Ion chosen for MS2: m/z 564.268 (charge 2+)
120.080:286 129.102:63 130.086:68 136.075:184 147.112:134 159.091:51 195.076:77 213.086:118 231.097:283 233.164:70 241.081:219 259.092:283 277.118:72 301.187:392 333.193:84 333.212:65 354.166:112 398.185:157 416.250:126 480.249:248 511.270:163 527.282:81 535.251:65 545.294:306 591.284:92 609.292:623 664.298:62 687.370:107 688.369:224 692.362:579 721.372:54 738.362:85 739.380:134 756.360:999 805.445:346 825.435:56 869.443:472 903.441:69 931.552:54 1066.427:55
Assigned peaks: {"y1+ +K": 147.112, "y3+ +SV": 333.212, "y4+ +M[Oxidation]": 480.249, "y5+ +E": 609.292, "y6+ +F": 756.360, "y7+ +L": 869.443, "b2+ +EE": 259.092, "y1-H2O+": 129.102, "y1-NH3+": 130.086, "y4-CH4SO+": 416.250, "y5-CH4SO+": 545.294, "y5-H2O+": 591.284, "y6-CH4SO+": 692.362, "y7-CH4SO+": 805.445, "b2-H2O+": 241.081, "b3-H2O+": 354.166, "a2+": 231.097, "int(FE)": 277.118, "immonium F": 120.080}
ID: EELFEM[Oxidation]SVK
Assignment confidence: firm
PTMs: oxidation on M6 | Theoretical neutral mass: 1126.5216 Da | Share of listed intensity explained: 70% | Backbone bonds with an ion: 6 of 8 | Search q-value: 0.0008 | Residues the ladder does not order: S7-V8

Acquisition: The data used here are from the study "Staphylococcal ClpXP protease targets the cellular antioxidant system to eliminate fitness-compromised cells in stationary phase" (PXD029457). Taxon: Staphylococcus aureus. Proteins were digested with trypsin. What were the spectra measured on? Orbitrap Fusion Lumos.